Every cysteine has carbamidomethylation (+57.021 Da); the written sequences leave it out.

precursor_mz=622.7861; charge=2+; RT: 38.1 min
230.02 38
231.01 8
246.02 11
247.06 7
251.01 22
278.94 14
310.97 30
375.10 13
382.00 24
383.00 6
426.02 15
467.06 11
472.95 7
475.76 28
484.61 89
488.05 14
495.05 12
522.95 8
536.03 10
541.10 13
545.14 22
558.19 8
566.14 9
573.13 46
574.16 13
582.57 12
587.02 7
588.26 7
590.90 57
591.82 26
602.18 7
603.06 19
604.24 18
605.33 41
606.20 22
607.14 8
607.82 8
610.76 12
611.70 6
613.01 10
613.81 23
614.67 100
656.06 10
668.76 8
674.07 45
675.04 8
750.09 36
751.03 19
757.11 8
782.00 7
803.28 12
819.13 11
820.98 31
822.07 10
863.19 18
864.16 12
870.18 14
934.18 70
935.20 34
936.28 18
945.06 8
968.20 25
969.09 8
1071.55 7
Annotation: 246.02 is y2, 375.10 is y3, 488.05 is y4, 603.06 is y5, 750.09 is y6, 863.19 is y7, 934.18 is y8, 541.10 is y9++, 310.97 is b2, 382.00 is b3, 495.05 is b4, 757.11 is b6, 870.18 is b7, 467.06 is a4, 613.81 is p-H2O++, 614.67 is p-NH3++, 383.00 is b3 13C, 751.03 is y6 13C, 864.16 is y7 13C, 935.20 is y8 13C
Candidates, best first:
#1 YM[+15.9949]AIM[+15.9949]DLEAR [confident]
Formula: C52H85N13O18S2
Monoisotopic mass: 1243.5577 Da
Matched intensity: 38%
Neutral mass: 1243.558 Da

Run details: Digestion enzyme: trypsin. Spectra were acquired by CID fragmentation. Fragment masses are of low resolution, good to about 0.5 m/z.